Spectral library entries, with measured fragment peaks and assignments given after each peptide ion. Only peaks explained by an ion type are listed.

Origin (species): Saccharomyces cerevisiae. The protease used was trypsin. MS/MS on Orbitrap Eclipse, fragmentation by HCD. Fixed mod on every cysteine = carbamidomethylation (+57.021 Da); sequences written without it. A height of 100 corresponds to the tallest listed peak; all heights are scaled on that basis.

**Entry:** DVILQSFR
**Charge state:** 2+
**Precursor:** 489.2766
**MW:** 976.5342
m/z|intensity [%]|assignment
120.0811|6.8|imm. F
158.0928|5.5|y1-NH3
175.1196|23.4|y1
187.1083|91.7|a2
215.1036|40.9|b2
242.1507|11.5|int. LQ
328.1878|14.1|b3
409.2208|20.8|y3
519.2687|5.3|y4-H2O
520.2529|7.5|y4-NH3
537.2794|64.6|y4
650.3636|100.0|y5
763.4471|82.0|y6
Certainty: 0.99

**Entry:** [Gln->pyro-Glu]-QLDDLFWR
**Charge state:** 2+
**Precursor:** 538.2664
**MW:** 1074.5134
m/z|intensity [%]|assignment
120.0811|19.1|imm. F
175.1195|38.1|y1
197.1291|36.9|a2
225.1243|26.5|b2
231.0621|14.6|int. DD
340.1510|22.0|b3
344.1729|10.7|y2-NH3
361.1991|58.1|y2
455.1788|43.1|b4
508.2678|100.0|y3
621.3519|27.3|y4
736.3779|18.8|y5
851.4075|11.9|y6
Certainty: 0.99

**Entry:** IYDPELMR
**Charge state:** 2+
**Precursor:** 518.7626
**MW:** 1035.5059
m/z|intensity [%]|assignment
136.0760|50.4|imm. Y
175.1196|17.8|y1
249.1606|31.5|a2
277.1561|6.3|b2
323.1744|7.9|y5++
645.3411|100.0|y5
760.3680|32.8|y6
923.4317|18.5|y7
Certainty: 0.99

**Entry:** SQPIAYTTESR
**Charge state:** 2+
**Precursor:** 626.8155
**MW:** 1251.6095
m/z|intensity [%]|assignment
136.0758|6.1|imm. Y
175.1194|14.8|y1
183.1498|34.7|int. PI-CO
211.1448|18.4|int. PI
216.0988|21.5|b2
262.1513|5.0|y2
282.1825|13.4|int. PIA
519.2679|28.1|y9++
593.2889|14.9|y5
756.3534|28.7|y6
827.3907|72.8|y7
940.4734|15.8|y8
1037.5272|100.0|y9
Certainty: 0.99

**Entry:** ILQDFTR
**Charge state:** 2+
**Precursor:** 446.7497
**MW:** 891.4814
m/z|intensity [%]|assignment
101.0711|7.9|imm. Q
120.0810|12.7|imm. F
175.1196|24.6|y1
199.1810|48.1|a2
216.0988|5.2|int. QD-CO
227.1763|8.7|b2
244.0936|4.3|int. QD
259.1411|5.1|y2-NH3
276.1677|7.0|y2
324.6594|7.7|y5-H2O++
423.2361|30.7|y3
538.2630|33.4|y4
648.3107|9.9|y5-H2O
649.2966|20.3|y5-NH3
666.3212|100.0|y5
779.4048|47.5|y6
Certainty: 0.99